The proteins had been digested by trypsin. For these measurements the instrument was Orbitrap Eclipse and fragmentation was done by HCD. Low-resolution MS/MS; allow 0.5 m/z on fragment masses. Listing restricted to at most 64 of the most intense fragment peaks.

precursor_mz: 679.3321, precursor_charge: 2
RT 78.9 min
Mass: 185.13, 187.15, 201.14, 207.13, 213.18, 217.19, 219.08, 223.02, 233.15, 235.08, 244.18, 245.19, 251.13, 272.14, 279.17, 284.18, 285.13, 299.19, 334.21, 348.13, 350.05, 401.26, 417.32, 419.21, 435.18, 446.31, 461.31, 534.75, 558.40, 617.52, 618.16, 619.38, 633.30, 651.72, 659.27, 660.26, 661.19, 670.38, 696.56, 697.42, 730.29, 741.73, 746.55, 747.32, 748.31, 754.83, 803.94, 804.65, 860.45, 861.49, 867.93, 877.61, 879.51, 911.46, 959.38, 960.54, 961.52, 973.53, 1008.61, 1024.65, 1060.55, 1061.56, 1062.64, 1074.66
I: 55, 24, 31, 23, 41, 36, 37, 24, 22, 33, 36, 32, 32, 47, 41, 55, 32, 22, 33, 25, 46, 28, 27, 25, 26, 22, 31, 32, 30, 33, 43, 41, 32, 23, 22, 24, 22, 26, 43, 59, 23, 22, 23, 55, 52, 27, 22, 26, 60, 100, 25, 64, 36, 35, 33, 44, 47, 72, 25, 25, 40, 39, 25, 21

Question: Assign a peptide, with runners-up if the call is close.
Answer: {"MSDYISSIIELS": 0.99}

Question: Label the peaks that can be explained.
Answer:
  861.49 y8
  697.42 b6
  219.08 y2 or b2
  334.21 b3
  461.31 y4
  201.14 b2-H2O or y2-H2O
  670.38 precursor-H2O^2
  348.13 y3
  1024.65 y9